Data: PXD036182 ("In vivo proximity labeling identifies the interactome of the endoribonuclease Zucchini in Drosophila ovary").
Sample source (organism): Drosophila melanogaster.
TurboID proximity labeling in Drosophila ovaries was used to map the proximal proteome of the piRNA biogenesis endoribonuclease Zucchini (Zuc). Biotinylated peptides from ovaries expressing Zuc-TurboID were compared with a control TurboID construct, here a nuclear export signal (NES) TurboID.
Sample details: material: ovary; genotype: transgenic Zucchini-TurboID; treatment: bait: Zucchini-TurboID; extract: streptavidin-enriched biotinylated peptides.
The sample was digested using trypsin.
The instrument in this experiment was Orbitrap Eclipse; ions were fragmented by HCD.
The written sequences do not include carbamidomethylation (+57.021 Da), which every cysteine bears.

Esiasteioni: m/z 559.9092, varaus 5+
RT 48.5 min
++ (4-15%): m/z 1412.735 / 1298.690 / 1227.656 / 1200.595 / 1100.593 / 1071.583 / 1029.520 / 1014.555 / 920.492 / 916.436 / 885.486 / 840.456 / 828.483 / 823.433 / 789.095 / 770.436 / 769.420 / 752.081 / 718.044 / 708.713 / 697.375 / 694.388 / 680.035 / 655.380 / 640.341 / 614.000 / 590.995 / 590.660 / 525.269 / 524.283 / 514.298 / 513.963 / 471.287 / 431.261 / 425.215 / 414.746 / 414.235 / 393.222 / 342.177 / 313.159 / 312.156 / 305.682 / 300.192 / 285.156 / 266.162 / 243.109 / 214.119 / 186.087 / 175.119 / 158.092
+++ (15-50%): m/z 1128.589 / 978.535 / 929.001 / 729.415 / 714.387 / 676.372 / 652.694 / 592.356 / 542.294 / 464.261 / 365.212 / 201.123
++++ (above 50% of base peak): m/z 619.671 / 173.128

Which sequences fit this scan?
* TVVNQLNAVSTEERAIELVHKAAFR [confident, 99%]

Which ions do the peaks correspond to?
158.092 (y1-NH3); 173.128 (a2); 175.119 (y1); 186.087 (int. NA); 201.123 (b2); 214.119 (int. VN); 243.109 (int. NQ); 266.162 (int. HK); 285.156 (int. NAV); 300.192 (b3); 342.177 (int. VNQ); 365.212 (y6^2); 393.222 (y3); 414.235 (b4); 414.746 (y7^2); 464.261 (y4); 471.287 (y8^2); 513.963 (y13^3); 514.298 (a5); 524.283 (b5-H2O); 525.269 (b5-NH3); 542.294 (b5); 590.660 (y15^3); 590.995 (y15^3 iso1); 592.356 (y5); 619.671 (y16^3); 652.694 (y17^3); 655.380 (b6); 676.372 (y18^3); 714.387 (y19^3); 729.415 (y6); 752.081 (y20^3); 769.420 (b7); 770.436 (y13^2); 823.433 (b8-NH3); 828.483 (y7); 840.456 (b8); 885.486 (y15^2); 920.492 (y16-NH3^2); 929.001 (y16^2); 978.535 (y17^2)

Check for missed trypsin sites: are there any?
2; cleavage was missed after R14 and K21.

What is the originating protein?
AT02348p (UQCR-C2, Q9VV75), residues 150 to 174.